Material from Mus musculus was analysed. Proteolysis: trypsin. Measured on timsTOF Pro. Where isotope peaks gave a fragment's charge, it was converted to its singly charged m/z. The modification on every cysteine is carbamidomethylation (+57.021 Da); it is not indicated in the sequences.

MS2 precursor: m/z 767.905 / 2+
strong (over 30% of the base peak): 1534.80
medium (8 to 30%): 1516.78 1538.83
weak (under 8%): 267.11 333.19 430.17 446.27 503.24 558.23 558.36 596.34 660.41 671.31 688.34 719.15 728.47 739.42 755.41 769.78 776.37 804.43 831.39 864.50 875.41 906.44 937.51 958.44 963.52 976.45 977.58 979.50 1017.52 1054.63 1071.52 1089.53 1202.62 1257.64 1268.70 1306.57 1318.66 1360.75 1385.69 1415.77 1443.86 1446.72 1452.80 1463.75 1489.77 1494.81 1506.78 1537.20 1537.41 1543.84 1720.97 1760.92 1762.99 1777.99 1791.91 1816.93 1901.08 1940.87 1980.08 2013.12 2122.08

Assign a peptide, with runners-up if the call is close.
HEYQLGFTLIWK [very high]

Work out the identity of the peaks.
b2 at 267.11; y2 at 333.19; b3 at 430.17; y3 at 446.27; b4 at 558.23; y5 at 660.41; b5 at 671.31; y7 at 864.50; b7 at 875.41; b8-H2O at 958.44; b8 at 976.45; y8 at 977.58; b9-H2O at 1071.52; b9 at 1089.53; b10 at 1202.62; y10 at 1268.70; parent at 1534.80